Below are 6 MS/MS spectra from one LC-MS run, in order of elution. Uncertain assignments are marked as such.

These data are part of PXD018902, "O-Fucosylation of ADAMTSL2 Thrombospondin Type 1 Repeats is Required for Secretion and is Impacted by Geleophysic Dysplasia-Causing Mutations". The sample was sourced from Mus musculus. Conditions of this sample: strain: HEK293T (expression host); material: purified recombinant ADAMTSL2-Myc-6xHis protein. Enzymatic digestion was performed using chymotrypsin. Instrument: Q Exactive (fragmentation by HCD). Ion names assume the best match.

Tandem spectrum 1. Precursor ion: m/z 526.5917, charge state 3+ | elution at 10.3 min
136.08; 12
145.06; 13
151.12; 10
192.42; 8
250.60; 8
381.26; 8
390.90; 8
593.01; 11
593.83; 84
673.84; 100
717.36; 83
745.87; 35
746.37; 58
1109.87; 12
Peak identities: [(673.84, "y11++"), (593.83, "y10++"), (717.36, "y12++"), (746.37, "y13++ iso1"), (745.87, "y13++"), (145.06, "b2"), (136.08, "imm Y")]
Possible identities:
#1 SGSC(cam)GQGRTIRHVY (0.90)

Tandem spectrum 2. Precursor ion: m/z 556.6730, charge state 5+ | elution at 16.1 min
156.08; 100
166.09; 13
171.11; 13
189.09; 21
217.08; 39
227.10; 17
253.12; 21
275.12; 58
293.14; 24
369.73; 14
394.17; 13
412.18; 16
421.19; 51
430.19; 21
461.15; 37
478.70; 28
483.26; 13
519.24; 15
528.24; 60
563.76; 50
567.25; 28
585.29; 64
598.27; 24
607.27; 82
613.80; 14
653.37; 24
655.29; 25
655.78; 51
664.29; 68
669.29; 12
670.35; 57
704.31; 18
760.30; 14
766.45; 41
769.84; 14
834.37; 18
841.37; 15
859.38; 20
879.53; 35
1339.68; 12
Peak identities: [(585.29, "y10++"), (670.35, "b12++"), (613.80, "b11++"), (166.09, "y1"), (1339.68, "b12")]
Possible identities:
#1 LSEPMFVDAHVIPDGTDPNDAKVYF via the M+2 peak (0.30)

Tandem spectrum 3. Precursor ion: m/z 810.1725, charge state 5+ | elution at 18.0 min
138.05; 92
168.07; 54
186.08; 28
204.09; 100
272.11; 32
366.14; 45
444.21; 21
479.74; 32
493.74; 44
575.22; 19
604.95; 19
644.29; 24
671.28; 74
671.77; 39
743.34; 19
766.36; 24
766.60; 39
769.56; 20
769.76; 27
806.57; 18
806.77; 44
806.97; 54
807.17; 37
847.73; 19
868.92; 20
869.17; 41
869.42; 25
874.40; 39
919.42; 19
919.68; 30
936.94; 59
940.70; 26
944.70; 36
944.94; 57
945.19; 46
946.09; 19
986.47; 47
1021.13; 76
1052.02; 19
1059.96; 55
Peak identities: [(1021.13, "y26+++"), (671.28, "y11++"), (936.94, "y16++"), (806.97, "precursor-NH3^5 iso1"), (986.47, "b9"), (806.77, "precursor-NH3^5"), (493.74, "b9++"), (807.17, "precursor-NH3^5 iso2"), (272.11, "b2"), (444.21, "b8++"), (575.22, "b5"), (806.57, "precursor-H2O^5")]
Possible identities:
#1 C(pyrocam)KTSDGRVVPESQC(cam)QTETKPLAIHPC(cam)GDKNC(cam)PAHW (0.40)

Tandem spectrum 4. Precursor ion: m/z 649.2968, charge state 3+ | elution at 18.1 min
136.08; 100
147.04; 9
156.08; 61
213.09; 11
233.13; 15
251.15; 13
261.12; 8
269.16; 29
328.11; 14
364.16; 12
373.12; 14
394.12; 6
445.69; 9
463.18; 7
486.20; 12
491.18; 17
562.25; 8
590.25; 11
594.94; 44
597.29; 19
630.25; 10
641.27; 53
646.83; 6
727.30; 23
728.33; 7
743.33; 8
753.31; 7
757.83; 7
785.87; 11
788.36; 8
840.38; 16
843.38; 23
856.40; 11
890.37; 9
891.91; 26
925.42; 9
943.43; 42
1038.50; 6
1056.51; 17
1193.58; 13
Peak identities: [(136.08, "imm Y"), (156.08, "y1"), (641.27, "y5"), (594.94, "y15+++"), (943.43, "y8"), (269.16, "y2"), (891.91, "y15++"), (843.38, "y14++"), (727.30, "int PDDYVH"), (597.29, "y10++"), (1056.51, "y9"), (491.18, "b4"), (233.13, "a2"), (328.11, "int PDD"), (373.12, "int PC(cam)D"), (1193.58, "y10"), (251.15, "y2-H2O"), (486.20, "int PC(cam)DL"), (590.25, "int PDDYV"), (213.09, "int PD"), (856.40, "y7"), (785.87, "y13++"), (890.37, "b7"), (925.42, "y8-H2O"), (445.69, "b7++"), (261.12, "b2"), (753.31, "b6"), (463.18, "a4"), (646.83, "y11++"), (1038.50, "y9-H2O"), (394.12, "int DDY")]
Possible identities:
#1 YPDDYVHISSKPC(cam)DLH (0.99)

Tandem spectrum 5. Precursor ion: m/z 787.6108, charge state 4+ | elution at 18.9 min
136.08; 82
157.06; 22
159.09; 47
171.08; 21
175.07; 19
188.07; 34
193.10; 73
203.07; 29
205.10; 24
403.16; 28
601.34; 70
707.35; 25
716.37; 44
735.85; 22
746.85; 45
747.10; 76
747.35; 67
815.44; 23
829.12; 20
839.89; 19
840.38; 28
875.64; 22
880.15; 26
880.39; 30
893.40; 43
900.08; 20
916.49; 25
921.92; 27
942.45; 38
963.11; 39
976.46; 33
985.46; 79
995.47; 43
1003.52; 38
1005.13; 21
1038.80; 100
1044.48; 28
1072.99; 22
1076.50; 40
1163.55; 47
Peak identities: [(136.08, "imm Y"), (193.10, "a1"), (601.34, "y5"), (1163.55, "y10"), (716.37, "y6"), (893.40, "y15++"), (1003.52, "y9"), (976.46, "y25+++"), (1044.48, "y18++"), (707.35, "y12++"), (916.49, "y8"), (815.44, "y7")]
Possible identities:
#1 (cam)-YPDDYVHISSKPC(cam)DLHC(cam)STVDGQRQL (0.15)
#2 YPDDYVH(cam)ISSKPC(cam)DLHC(cam)STVDGQRQL (0.10)
#3 YPDDYVHISSK(cam)PC(cam)DLHC(cam)STVDGQRQL (0.05)

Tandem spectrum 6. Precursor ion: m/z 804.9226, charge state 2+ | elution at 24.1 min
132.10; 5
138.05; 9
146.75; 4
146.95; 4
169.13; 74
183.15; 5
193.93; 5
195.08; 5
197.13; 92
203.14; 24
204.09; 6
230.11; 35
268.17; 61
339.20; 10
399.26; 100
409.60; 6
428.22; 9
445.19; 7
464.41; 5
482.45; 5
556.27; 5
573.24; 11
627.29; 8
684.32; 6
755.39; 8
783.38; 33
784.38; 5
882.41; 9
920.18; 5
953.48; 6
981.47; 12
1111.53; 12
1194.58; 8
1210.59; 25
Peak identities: [(399.26, "y4"), (268.17, "int PVA"), (230.11, "b2"), (1210.59, "b11"), (203.14, "y2"), (1111.53, "b10"), (339.20, "int PIQ"), (428.22, "b4"), (627.29, "int PIQC(cam)Q"), (445.19, "int C(cam)QGV"), (132.10, "y1")]
Possible identities:
#1 TQPTPIQC(cam)QGVPVAL (0.90)